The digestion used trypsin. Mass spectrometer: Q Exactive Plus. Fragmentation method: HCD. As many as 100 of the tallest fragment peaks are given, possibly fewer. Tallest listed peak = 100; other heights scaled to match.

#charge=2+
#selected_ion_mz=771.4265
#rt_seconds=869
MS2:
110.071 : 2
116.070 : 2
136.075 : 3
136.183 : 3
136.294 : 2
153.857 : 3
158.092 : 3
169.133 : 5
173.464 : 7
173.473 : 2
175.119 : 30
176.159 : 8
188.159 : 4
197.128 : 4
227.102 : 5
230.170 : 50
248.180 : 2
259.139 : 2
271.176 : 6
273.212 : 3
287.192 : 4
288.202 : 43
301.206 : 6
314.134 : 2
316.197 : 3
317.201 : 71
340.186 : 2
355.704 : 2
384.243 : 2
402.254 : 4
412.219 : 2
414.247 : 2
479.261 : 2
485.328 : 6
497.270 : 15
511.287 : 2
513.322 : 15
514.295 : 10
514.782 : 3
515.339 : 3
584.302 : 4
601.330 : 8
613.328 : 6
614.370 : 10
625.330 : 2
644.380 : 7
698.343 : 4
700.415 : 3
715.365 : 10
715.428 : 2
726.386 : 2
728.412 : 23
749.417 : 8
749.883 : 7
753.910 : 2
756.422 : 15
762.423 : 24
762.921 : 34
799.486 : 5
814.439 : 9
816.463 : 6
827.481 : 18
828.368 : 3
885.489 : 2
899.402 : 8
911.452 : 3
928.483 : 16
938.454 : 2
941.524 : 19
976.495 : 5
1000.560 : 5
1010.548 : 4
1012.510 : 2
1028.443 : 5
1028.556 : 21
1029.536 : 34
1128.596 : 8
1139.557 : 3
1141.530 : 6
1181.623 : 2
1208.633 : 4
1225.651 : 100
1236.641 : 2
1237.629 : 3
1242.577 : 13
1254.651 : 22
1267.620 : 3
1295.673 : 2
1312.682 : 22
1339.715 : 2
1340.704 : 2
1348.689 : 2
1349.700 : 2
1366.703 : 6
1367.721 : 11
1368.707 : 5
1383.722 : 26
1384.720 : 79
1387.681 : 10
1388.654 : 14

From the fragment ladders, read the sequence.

With m/z 771.4265 and charge 2+, the precursor has a neutral mass of 1540.838 Da.

Starting from water plus a proton (19.018), the y series reads from the C-terminus:
y1 175.119: +156.101 = R
y2 288.202: +113.083 = L/I
y4 514.295: +226.093 = tentatively E + P, order unknown
y5 601.330: +87.035 = S
y6 715.365: +114.035 = N
y7 814.439: +99.074 = V
y8 928.483: +114.044 = N
y9 1029.536: +101.053 = T
y10 1128.596: +99.060 = V
y11 1225.651: +97.055 = P
How far from the last y ion to MH+? 316.19 = S with the terminal +229.16

b ions, from the N-terminus, starting at a proton (1.007):
b1 317.201: +316.194 = S with the terminal +229.16
b3 513.322: +196.121 = tentatively P + V, order unknown
b4 614.370: +101.048 = T
b5 728.412: +114.042 = N
b6 827.481: +99.069 = V
b7 941.524: +114.043 = N
b8 1028.556: +87.032 = S
b10 1254.651: +226.095 = tentatively E + P, order unknown
Delta (MH+ - H2O - last b): 269.18 = tentatively L/I + R, order unknown

From these steps alone: (+229.16)-SPVTNVNS[226.095 Da]LR. Any L could be I.

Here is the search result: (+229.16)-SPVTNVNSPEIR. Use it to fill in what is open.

PE accounts for the 226.095 gap (calc. 226.095).
Peptide mass: 1540.841 Da (calculated).

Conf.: almost certain, 99%
Matched peaks:
- 158.092: y(1)-17
- 169.133: PV-28 internal
- 175.119: y(1)
- 197.128: PV internal
- 227.102: PE internal
- 230.170: tag ion
- 271.176: y(2)-17
- 288.202: y(2)
- 314.134: SPE internal
- 317.201: b(1)
- 340.186: PEI internal
- 412.219: PVTN internal
- 485.328: a(3)
- 497.270: y(4)-17
- 511.287: PVTNV internal
- 513.322: b(3)
- 514.295: y(4)
- 584.302: y(5)-17
- 601.330: y(5)
- 613.328: y(11)^2
- 614.370: b(4)
- 625.330: PVTNVN internal
- 698.343: y(6)-17
- 700.415: a(5)
- 715.365: y(6)
- 728.412: b(5)
- 762.423: prec-18^2
- 762.921: prec-18^2+i
- 799.486: a(6)
- 814.439: y(7)
- 827.481: b(6)
- 911.452: y(8)-17
- 928.483: y(8)
- 941.524: b(7)
- 1000.560: a(8)
- 1010.548: b(8)-18
- 1012.510: y(9)-17
- 1028.556: b(8)
- 1029.536: y(9)
- 1128.596: y(10)
- 1208.633: y(11)-17
- 1225.651: y(11)
- 1236.641: b(10)-18
- 1237.629: b(10)-17
- 1254.651: b(10)